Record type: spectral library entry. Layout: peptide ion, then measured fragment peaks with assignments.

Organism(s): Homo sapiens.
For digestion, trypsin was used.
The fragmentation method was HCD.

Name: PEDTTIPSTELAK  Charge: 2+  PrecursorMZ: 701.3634
<pre>
1. mass_to_charge 101.072, ab 0.06
2. mass_to_charge 102.056, ab 0.05, id immonium E
3. mass_to_charge 110.072, ab 0.14
4. mass_to_charge 120.082, ab 0.31
5. mass_to_charge 129.103, ab 0.26, id y1-H2O
6. mass_to_charge 130.087, ab 0.18, id y1-NH3
7. mass_to_charge 136.076, ab 0.13
8. mass_to_charge 143.119, ab 0.08
9. mass_to_charge 147.114, ab 0.27, id y1
10. mass_to_charge 157.134, ab 0.05
11. mass_to_charge 165.016, ab 0.05
12. mass_to_charge 171.113, ab 0.06
13. mass_to_charge 185.092, ab 0.06, id int(PS)
14. mass_to_charge 185.165, ab 0.05
15. mass_to_charge 191.119, ab 0.09
16. mass_to_charge 197.129, ab 0.05
17. mass_to_charge 199.109, ab 0.36, id a2
18. mass_to_charge 201.124, ab 0.07, id y2-NH3
19. mass_to_charge 203.103, ab 0.09, id int(TT)
20. mass_to_charge 212.103, ab 0.07
21. mass_to_charge 217.083, ab 0.05, id int(DT)
22. mass_to_charge 218.151, ab 0.10, id y2
23. mass_to_charge 219.114, ab 0.06
24. mass_to_charge 227.104, ab 0.33, id b2
25. mass_to_charge 231.098, ab 0.09, id int(TE)
26. mass_to_charge 262.141, ab 0.05
27. mass_to_charge 283.142, ab 0.07
28. mass_to_charge 331.234, ab 0.07, id y3
29. mass_to_charge 334.141, ab 0.13
30. mass_to_charge 342.131, ab 0.40, id b3
31. mass_to_charge 415.184, ab 0.13, id a4
32. mass_to_charge 425.170, ab 0.09, id b4-H2O
33. mass_to_charge 443.178, ab 0.12, id b4
34. mass_to_charge 482.188, ab 0.04
35. mass_to_charge 508.207, ab 0.08
36. mass_to_charge 526.219, ab 0.22, id b5-H2O
37. mass_to_charge 528.273, ab 0.10
38. mass_to_charge 544.227, ab 0.11, id b5
39. mass_to_charge 599.308, ab 0.07, id int(PSTELA)
40. mass_to_charge 621.288, ab 0.05
41. mass_to_charge 629.309, ab 0.06
42. mass_to_charge 639.302, ab 0.15, id b6-H2O
43. mass_to_charge 657.311, ab 0.07, id b6
44. mass_to_charge 674.406, ab 0.14
45. mass_to_charge 683.357, ab 0.04
46. mass_to_charge 692.357, ab 0.09, id prec-H2O^2
47. mass_to_charge 693.332, ab 0.05
48. mass_to_charge 721.882, ab 0.11
49. mass_to_charge 727.397, ab 0.06, id y7-H2O
50. mass_to_charge 745.412, ab 1.00, id y7
51. mass_to_charge 765.862, ab 0.05
52. mass_to_charge 786.402, ab 0.11
53. mass_to_charge 806.399, ab 0.04
54. mass_to_charge 829.917, ab 0.23
55. mass_to_charge 830.408, ab 0.06
56. mass_to_charge 858.494, ab 0.15, id y8
57. mass_to_charge 878.446, ab 0.06
58. mass_to_charge 886.456, ab 0.10
59. mass_to_charge 935.446, ab 0.07
60. mass_to_charge 943.976, ab 0.18
61. mass_to_charge 959.542, ab 0.12, id y9
62. mass_to_charge 979.491, ab 0.09
63. mass_to_charge 1060.592, ab 0.07, id y10
64. mass_to_charge 1175.619, ab 0.17, id y11
</pre>
Estimated probability: 99%

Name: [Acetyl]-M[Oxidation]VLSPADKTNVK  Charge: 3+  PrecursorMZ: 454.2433
<pre>
1. mass_to_charge 97.413, ab 0.05
2. mass_to_charge 98.061, ab 0.34
3. mass_to_charge 98.067, ab 0.02
4. mass_to_charge 100.040, ab 0.02
5. mass_to_charge 129.102, ab 0.18, id y1-H2O
6. mass_to_charge 130.087, ab 0.11, id y1-NH3
7. mass_to_charge 133.061, ab 0.06
8. mass_to_charge 136.076, ab 0.05
9. mass_to_charge 139.087, ab 0.02
10. mass_to_charge 143.118, ab 0.01
11. mass_to_charge 147.113, ab 0.18, id y1
12. mass_to_charge 148.043, ab 0.07
13. mass_to_charge 157.098, ab 0.02
14. mass_to_charge 162.058, ab 0.10, id a1
15. mass_to_charge 167.082, ab 0.02
16. mass_to_charge 175.119, ab 0.01
17. mass_to_charge 185.165, ab 0.12, id int(VL-CO)
18. mass_to_charge 190.053, ab 1.00, id b1
19. mass_to_charge 192.049, ab 0.02
20. mass_to_charge 197.129, ab 0.02
21. mass_to_charge 201.124, ab 0.08, id int(LS)
22. mass_to_charge 213.160, ab 0.11, id int(VL)
23. mass_to_charge 229.118, ab 0.11
24. mass_to_charge 238.119, ab 0.10
25. mass_to_charge 244.130, ab 0.02, id int(DK)
26. mass_to_charge 244.167, ab 0.02
27. mass_to_charge 246.180, ab 0.04, id y2
28. mass_to_charge 247.652, ab 0.02
29. mass_to_charge 251.103, ab 0.09
30. mass_to_charge 257.160, ab 0.02
31. mass_to_charge 257.661, ab 0.02
32. mass_to_charge 279.097, ab 0.01
33. mass_to_charge 282.181, ab 0.03, id int(VLS-H2O)
34. mass_to_charge 289.121, ab 0.02, id b2
35. mass_to_charge 295.185, ab 0.01, id y5^2
36. mass_to_charge 300.193, ab 0.02, id int(VLS)
37. mass_to_charge 342.201, ab 0.02
38. mass_to_charge 360.226, ab 0.02, id y3
39. mass_to_charge 419.228, ab 0.02
40. mass_to_charge 426.905, ab 0.04
41. mass_to_charge 427.740, ab 0.10, id y8-H2O^2
42. mass_to_charge 432.912, ab 0.13, id prec-CH4SO^3
43. mass_to_charge 433.244, ab 0.14, id prec-CH4SO^3 13C
44. mass_to_charge 435.740, ab 0.02
45. mass_to_charge 436.746, ab 0.18, id y8^2
46. mass_to_charge 443.262, ab 0.07, id y4-H2O
47. mass_to_charge 461.272, ab 0.02, id y4
48. mass_to_charge 462.249, ab 0.09
49. mass_to_charge 471.256, ab 0.28, id y9-H2O^2
50. mass_to_charge 480.262, ab 0.16, id y9^2
51. mass_to_charge 485.255, ab 0.12
52. mass_to_charge 513.314, ab 0.06
53. mass_to_charge 517.321, ab 0.02
54. mass_to_charge 527.798, ab 0.15, id y10-H2O^2
55. mass_to_charge 537.302, ab 0.01
56. mass_to_charge 577.332, ab 0.16, id y11-H2O^2
57. mass_to_charge 586.338, ab 0.02, id y11^2
58. mass_to_charge 589.366, ab 0.02, id y5
59. mass_to_charge 704.392, ab 0.06, id y6
60. mass_to_charge 775.428, ab 0.02, id y7
61. mass_to_charge 854.471, ab 0.03, id y8-H2O
62. mass_to_charge 872.477, ab 0.05, id y8
63. mass_to_charge 941.509, ab 0.02, id y9-H2O
64. mass_to_charge 959.497, ab 0.01
</pre>
Estimated probability: 99%

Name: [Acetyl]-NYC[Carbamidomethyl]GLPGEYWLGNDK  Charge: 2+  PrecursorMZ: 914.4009
<pre>
1. mass_to_charge 108.942, ab 0.01
2. mass_to_charge 112.818, ab 0.02
3. mass_to_charge 127.050, ab 0.02
4. mass_to_charge 129.066, ab 0.03, id a1
5. mass_to_charge 131.774, ab 0.02
6. mass_to_charge 133.043, ab 0.05, id immonium C(cam)
7. mass_to_charge 136.076, ab 0.11, id immonium Y
8. mass_to_charge 145.094, ab 0.02
9. mass_to_charge 156.602, ab 0.02
10. mass_to_charge 157.907, ab 0.02
11. mass_to_charge 161.061, ab 0.02
12. mass_to_charge 169.278, ab 0.02
13. mass_to_charge 216.445, ab 0.02
14. mass_to_charge 218.059, ab 0.06, id int(C[Carbamidomethyl]G)
15. mass_to_charge 233.092, ab 0.03
16. mass_to_charge 257.090, ab 0.04
17. mass_to_charge 274.118, ab 0.09
18. mass_to_charge 284.124, ab 0.04, id int(PGE)
19. mass_to_charge 292.129, ab 0.22, id a2
20. mass_to_charge 302.114, ab 0.17, id b2-H2O
21. mass_to_charge 303.099, ab 0.03, id b2-NH3
22. mass_to_charge 303.147, ab 0.02
23. mass_to_charge 320.125, ab 0.18, id b2
24. mass_to_charge 331.141, ab 0.02, id int(C[Carbamidomethyl]GL)
25. mass_to_charge 337.151, ab 0.06
26. mass_to_charge 356.348, ab 0.02
27. mass_to_charge 389.150, ab 0.02
28. mass_to_charge 429.143, ab 0.03
29. mass_to_charge 431.515, ab 0.02
30. mass_to_charge 433.205, ab 0.14, id y4
31. mass_to_charge 446.168, ab 0.18
32. mass_to_charge 447.188, ab 0.06, id int(PGEY)
33. mass_to_charge 452.156, ab 0.02, id a3
34. mass_to_charge 480.154, ab 0.08, id b3
35. mass_to_charge 514.466, ab 0.02
36. mass_to_charge 520.145, ab 0.03, id b4-NH3
37. mass_to_charge 531.098, ab 0.02
38. mass_to_charge 537.176, ab 0.14, id b4
39. mass_to_charge 546.289, ab 0.12, id y5
40. mass_to_charge 589.788, ab 0.02
41. mass_to_charge 605.268, ab 0.05
42. mass_to_charge 633.277, ab 0.04
43. mass_to_charge 732.368, ab 0.12, id y6
44. mass_to_charge 746.350, ab 0.07, id int(PGEYWL)
45. mass_to_charge 757.297, ab 0.02
46. mass_to_charge 759.250, ab 0.02
47. mass_to_charge 895.429, ab 0.08, id y7
48. mass_to_charge 1022.845, ab 0.02
49. mass_to_charge 1024.471, ab 0.03, id y8
50. mass_to_charge 1032.438, ab 0.06
51. mass_to_charge 1046.820, ab 0.03
52. mass_to_charge 1081.485, ab 0.06, id y9
53. mass_to_charge 1160.552, ab 0.03
54. mass_to_charge 1161.510, ab 0.07, id y10-NH3
55. mass_to_charge 1178.547, ab 1.00, id y10
56. mass_to_charge 1310.115, ab 0.02
57. mass_to_charge 1348.651, ab 0.14, id y12
58. mass_to_charge 1464.855, ab 0.02
59. mass_to_charge 1508.688, ab 0.10, id y13
60. mass_to_charge 1618.564, ab 0.02
61. mass_to_charge 1653.654, ab 0.02
62. mass_to_charge 1654.422, ab 0.02
</pre>
Estimated probability: 99%

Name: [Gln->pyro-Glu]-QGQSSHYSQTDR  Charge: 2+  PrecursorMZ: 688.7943
<pre>
1. mass_to_charge 101.071, ab 0.07, id immonium Q
2. mass_to_charge 110.072, ab 0.39, id immonium H
3. mass_to_charge 112.087, ab 0.04, id immonium R-NH3
4. mass_to_charge 115.087, ab 0.04
5. mass_to_charge 120.081, ab 0.05
6. mass_to_charge 126.055, ab 0.04
7. mass_to_charge 129.102, ab 0.04
8. mass_to_charge 158.092, ab 0.07, id y1-NH3
9. mass_to_charge 169.061, ab 0.06, id b2
10. mass_to_charge 172.108, ab 0.05
11. mass_to_charge 173.092, ab 0.07
12. mass_to_charge 175.119, ab 0.64, id y1
13. mass_to_charge 179.093, ab 0.06
14. mass_to_charge 186.087, ab 0.08, id int(GQ)
15. mass_to_charge 195.113, ab 0.05
16. mass_to_charge 197.103, ab 0.04, id int(SH-CO)
17. mass_to_charge 225.098, ab 0.08, id int(SH)
18. mass_to_charge 269.124, ab 0.04, id a3
19. mass_to_charge 283.176, ab 0.07
20. mass_to_charge 290.145, ab 0.07, id y2
21. mass_to_charge 297.119, ab 0.54, id b3
22. mass_to_charge 301.129, ab 0.06, id int(HY)
23. mass_to_charge 356.157, ab 0.05, id a4
24. mass_to_charge 366.140, ab 0.07, id b4-H2O
25. mass_to_charge 374.166, ab 0.04, id y3-NH3
26. mass_to_charge 380.229, ab 0.31
27. mass_to_charge 384.151, ab 0.07, id b4
28. mass_to_charge 391.193, ab 0.15, id y3
29. mass_to_charge 398.239, ab 0.07
30. mass_to_charge 435.162, ab 0.08
31. mass_to_charge 448.219, ab 0.20
32. mass_to_charge 453.172, ab 0.06, id b5-H2O
33. mass_to_charge 453.706, ab 0.38, id y7^2
34. mass_to_charge 477.282, ab 0.10
35. mass_to_charge 495.292, ab 0.81
36. mass_to_charge 497.222, ab 0.15, id y8^2
37. mass_to_charge 519.252, ab 0.17, id y4
38. mass_to_charge 540.738, ab 0.11, id y9^2
39. mass_to_charge 562.234, ab 0.06
40. mass_to_charge 572.340, ab 0.06
41. mass_to_charge 573.343, ab 0.11
42. mass_to_charge 574.339, ab 0.37
43. mass_to_charge 580.247, ab 0.27, id a6
44. mass_to_charge 590.231, ab 0.22, id b6-H2O
45. mass_to_charge 592.345, ab 0.38
46. mass_to_charge 596.260, ab 0.04, id y10-NH3^2
47. mass_to_charge 606.284, ab 0.88, id y5
48. mass_to_charge 608.242, ab 0.40, id b6
49. mass_to_charge 670.784, ab 0.07
50. mass_to_charge 671.277, ab 0.07
51. mass_to_charge 679.789, ab 0.21, id prec-H2O^2
52. mass_to_charge 680.286, ab 0.27, id prec-NH3^2
53. mass_to_charge 743.310, ab 0.14, id a7
54. mass_to_charge 769.347, ab 1.00, id y6
55. mass_to_charge 771.299, ab 0.18, id b7
56. mass_to_charge 840.324, ab 0.04, id b8-H2O
57. mass_to_charge 858.337, ab 0.07, id b8
58. mass_to_charge 895.427, ab 0.11
59. mass_to_charge 906.406, ab 0.42, id y7
60. mass_to_charge 968.385, ab 0.04, id b9-H2O
61. mass_to_charge 986.397, ab 0.05, id b9
62. mass_to_charge 993.438, ab 0.22, id y8
63. mass_to_charge 1080.470, ab 0.11, id y9
64. mass_to_charge 1202.471, ab 0.12, id b11
</pre>
Estimated probability: 99%